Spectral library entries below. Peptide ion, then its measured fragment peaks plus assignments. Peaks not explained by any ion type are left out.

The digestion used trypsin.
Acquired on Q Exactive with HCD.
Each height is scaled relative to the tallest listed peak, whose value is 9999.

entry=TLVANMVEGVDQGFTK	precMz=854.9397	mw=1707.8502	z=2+
"mass","Rel. Int.","ion"
"120.08","477","imm. F"
"129.10","294","y1-H2O"
"143.12","311","int(VA-CO)"
"158.09","151","int(AN-CO)"
"171.11","501","int(VA)"
"186.09","995","int(AN)"
"187.14","5033","a2"
"197.13","341","b2-H2O"
"201.12","383","int(VE-CO)"
"215.14","8837","b2"
"229.12","249","int(VE)"
"246.09","391","int(NM)"
"285.15","1130","int(VAN)"
"296.20","201","b3-H2O"
"314.21","3633","b3"
"317.13","901","int(ANM)"
"345.16","373","int(NMV)"
"367.23","351","b4-H2O"
"385.24","1008","b4"
"416.20","995","int(VANM)"
"434.24","438","y4-H2O"
"481.27","584","b5-H2O"
"482.26","2203","b5-NH3"
"499.29","809","b5"
"531.26","152","y10-H2O++"
"602.33","237","a6"
"612.32","913","b6-H2O"
"613.30","1826","b6-NH3"
"630.33","1743","b6"
"695.35","6346","y6"
"711.39","292","b7-H2O"
"712.37","813","b7-NH3"
"729.39","373","b7"
"794.41","1177","y7"
"833.42","149","y8-H2O"
"841.41","321","b8-NH3"
"846.42","326","p-NH3++"
"851.44","7512","y8"
"898.43","246","b9-NH3"
"915.46","287","b9"
"962.47","669","y9-H2O"
"963.46","542","y9-NH3"
"964.46","147","y9-NH3 isotope"
"980.48","9999","y9"
"1079.55","7574","y10"
"1210.59","3202","y11"
"1307.61","359","y12-NH3"
"1324.63","3662","y12"
"1378.66","617","y13-NH3"
"1395.67","4347","y13"
"1494.73","1184","y14"
Confidence in the match: high

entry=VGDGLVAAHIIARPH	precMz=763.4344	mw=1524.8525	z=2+
"mass","Rel. Int.","ion"
"110.07","1489","imm. H"
"129.10","2414","a2"
"171.11","1003","int(GL)"
"235.12","931","y2-H2O"
"242.15","483","int(VAA)"
"253.13","3331","y2"
"270.18","775","int(GLV)"
"272.13","781","b3"
"286.14","751","int(DGL)"
"329.15","1449","b4"
"341.22","491","int(GLVA)"
"343.16","2257","int(GDGL)"
"409.23","1194","y3"
"414.24","3272","a5"
"422.25","997","y7++"
"424.22","951","b5-H2O"
"442.23","4249","b5"
"457.77","472","y8++"
"480.27","2749","y4"
"493.29","1891","y9++"
"513.30","1088","a6"
"541.30","1623","b6"
"542.82","2198","y10++"
"593.35","5545","y5"
"599.36","457","y11++"
"612.34","1070","b7"
"627.87","4170","y12++"
"637.37","1548","b13++"
"683.37","1445","b8"
"684.36","900","b8 isotope"
"685.39","1224","y13++"
"706.43","5685","y6"
"713.90","1647","y14++"
"754.44","1703","p-H2O++"
"754.93","2177","p-NH3++"
"792.43","852","a9"
"820.43","3197","b9"
"843.50","8146","y7"
"914.53","6310","y8"
"933.52","2453","b10"
"985.57","9999","y9"
"1046.60","1307","b11"
"1084.64","3929","y10"
"1117.64","934","b12"
"1273.75","1746","b13"
Confidence in the match: very high

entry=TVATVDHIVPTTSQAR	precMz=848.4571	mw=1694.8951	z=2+
"mass","Rel. Int.","ion"
"143.12","425","int(VA-CO)"
"171.11","584","int(VA)"
"173.09","438","int(AT)"
"173.13","1442","a2"
"175.12","3350","y1"
"201.12","2040","b2"
"251.15","481","int(HI)"
"254.15","485","b3-H2O"
"272.16","1150","b3"
"300.15","951","int(PTT)"
"355.20","1685","b4-H2O"
"373.21","2528","b4"
"387.19","1224","int(ATVD)"
"454.27","1128","b5-H2O"
"555.31","1625","y10++"
"587.30","1033","b6"
"612.82","546","y11++"
"696.37","602","a7"
"712.87","1258","y13++"
"713.38","1266","y13++ isotope"
"724.36","2951","b7"
"742.38","436","y7-H2O"
"748.40","2404","y14++"
"760.39","9999","y7"
"809.45","429","a8"
"837.45","3943","b8"
"839.46","2643","p-H2O++"
"859.46","6944","y8"
"936.51","3673","b9"
"972.54","3447","y9"
"1109.61","1739","y10"
"1224.63","3139","y11"
Confidence in the match: very high

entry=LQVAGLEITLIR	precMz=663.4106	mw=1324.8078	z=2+
"mass","Rel. Int.","ion"
"101.07","903","imm. Q"
"102.06","851","imm. E"
"175.12","2196","y1"
"214.15","519","a2"
"225.12","2055","b2-NH3"
"228.13","737","int(VAG)"
"242.15","9999","b2"
"288.20","483","y2"
"299.17","553","int(QVA)"
"300.15","457","int(GLE)"
"341.22","2362","b3"
"412.25","366","b4"
"502.33","572","y4"
"597.86","606","y11-H2O++"
"598.38","343","y11-H2O++ isotope"
"615.42","901","y5"
"744.47","1522","y6"
"857.55","653","y7"
"914.57","3530","y8"
"985.60","4760","y9"
"1084.67","4965","y10"
Confidence in the match: very high

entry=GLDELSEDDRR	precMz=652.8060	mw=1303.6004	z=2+
"mass","Rel. Int.","ion"
"112.09","1969","imm. R-NH3"
"143.12","3227","a2"
"171.11","2168","b2"
"175.12","9761","y1"
"286.14","2518","b3"
"313.21","1513","y2-H2O"
"331.22","9163","y2"
"415.18","3510","b4"
"445.72","3614","y7++"
"500.27","1213","a5"
"501.24","1536","y8-H2O++"
"510.24","9999","y8++"
"528.27","1720","b5"
"567.76","2795","y9++"
"624.29","1621","y10++"
"760.32","3254","y6-NH3"
"974.39","1823","b9"
Confidence in the match: very high